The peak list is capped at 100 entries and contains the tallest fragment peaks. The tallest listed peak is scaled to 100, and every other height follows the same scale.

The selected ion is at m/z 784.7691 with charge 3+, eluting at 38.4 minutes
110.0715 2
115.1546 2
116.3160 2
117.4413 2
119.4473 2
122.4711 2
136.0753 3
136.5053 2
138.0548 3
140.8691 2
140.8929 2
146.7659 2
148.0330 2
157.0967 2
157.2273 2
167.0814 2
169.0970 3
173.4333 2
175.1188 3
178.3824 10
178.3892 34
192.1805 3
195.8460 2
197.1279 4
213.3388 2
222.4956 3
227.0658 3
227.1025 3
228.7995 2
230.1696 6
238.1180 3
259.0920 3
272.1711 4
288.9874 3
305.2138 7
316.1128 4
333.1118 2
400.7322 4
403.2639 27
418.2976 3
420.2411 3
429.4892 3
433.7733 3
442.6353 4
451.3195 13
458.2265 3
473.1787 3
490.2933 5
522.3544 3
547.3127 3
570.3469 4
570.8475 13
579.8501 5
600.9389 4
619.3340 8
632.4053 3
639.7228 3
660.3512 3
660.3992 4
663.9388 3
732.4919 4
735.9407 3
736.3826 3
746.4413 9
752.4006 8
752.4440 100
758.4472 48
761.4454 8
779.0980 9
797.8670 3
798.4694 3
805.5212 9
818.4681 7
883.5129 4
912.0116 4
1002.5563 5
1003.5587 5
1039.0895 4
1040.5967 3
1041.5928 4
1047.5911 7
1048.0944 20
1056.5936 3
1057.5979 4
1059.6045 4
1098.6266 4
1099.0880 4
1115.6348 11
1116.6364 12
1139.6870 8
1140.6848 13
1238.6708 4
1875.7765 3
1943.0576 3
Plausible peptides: {"(tmtpro)-GQGLTGPSLPPGT(ph)PTRK(tmtpro)": "secure, 99%"}
Mods: a TMTpro tag on the N-terminus, phosphorylation on T13 and a TMTpro tag on K17
Molecular formula: C88[13C]14H173N24[15N]4O32P
Calculated monoisotopic mass: 2351.2859 Da
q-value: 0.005
Precursor neutral mass: 2351.285 Da
Peak labels:
y1 +K(tmtpro)	451.3195
y4 +PTR	805.5212
y4^2	403.2639
y8^2	619.3340
b2 +(tmtpro)-GQ	490.2933
b3 +G	547.3127
b4 +L	660.3992
b5 +T	761.4454
b6 +G	818.4681
b8 +PS	1002.5563
b9 +L	1115.6348
y8-H3PO4	1139.6870
y8-H3PO4^2	570.3469
a4	632.4053
parent-NH3^3	779.0980
cleaved tag	305.2138
b8 M+1	1003.5587
b9 M+1	1116.6364

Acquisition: The sample analysed here came from Mus musculus. Sample conditions: strain: Collaborative Cross strains (mixed in multiplex); material: kidney; treatment: fasted 6 hours; extract: Fe-NTA phosphopeptide enrichment; multiplexed samples: male and female mice of 58 Collaborative Cross strains plus pooled reference. The digest was prepared with Lys-C. MS2 fragmentation method: HCD.